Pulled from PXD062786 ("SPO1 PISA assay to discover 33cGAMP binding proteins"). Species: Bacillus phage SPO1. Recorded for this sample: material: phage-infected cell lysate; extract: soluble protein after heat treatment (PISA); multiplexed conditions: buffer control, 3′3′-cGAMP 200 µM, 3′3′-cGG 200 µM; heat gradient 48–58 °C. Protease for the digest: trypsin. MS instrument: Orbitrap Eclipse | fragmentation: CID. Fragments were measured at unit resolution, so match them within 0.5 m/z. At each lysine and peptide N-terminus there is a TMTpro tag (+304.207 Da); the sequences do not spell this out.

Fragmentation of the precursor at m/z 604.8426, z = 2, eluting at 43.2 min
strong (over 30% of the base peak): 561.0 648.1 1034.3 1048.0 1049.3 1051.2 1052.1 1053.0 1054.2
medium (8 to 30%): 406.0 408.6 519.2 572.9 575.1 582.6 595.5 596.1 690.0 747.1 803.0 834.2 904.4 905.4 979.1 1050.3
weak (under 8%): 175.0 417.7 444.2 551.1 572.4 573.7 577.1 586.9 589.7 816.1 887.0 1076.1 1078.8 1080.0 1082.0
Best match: TIEVSAER, 0.99
Elemental formula: C45[13C]7H90N12[15N]2O18
Backbone bonds with an ion: 7 of 7
Measured neutral mass: 1207.671 Da
Peak assignments: 175.0 = y1, 561.0 = y5, 690.0 = y6, 803.0 = y7, 406.0 = b1, 519.2 = b2, 648.1 = b3, 747.1 = b4, 834.2 = b5, 905.4 = b6, 1034.3 = b7, 816.1 = b5-H2O, 595.5 = p-H2O++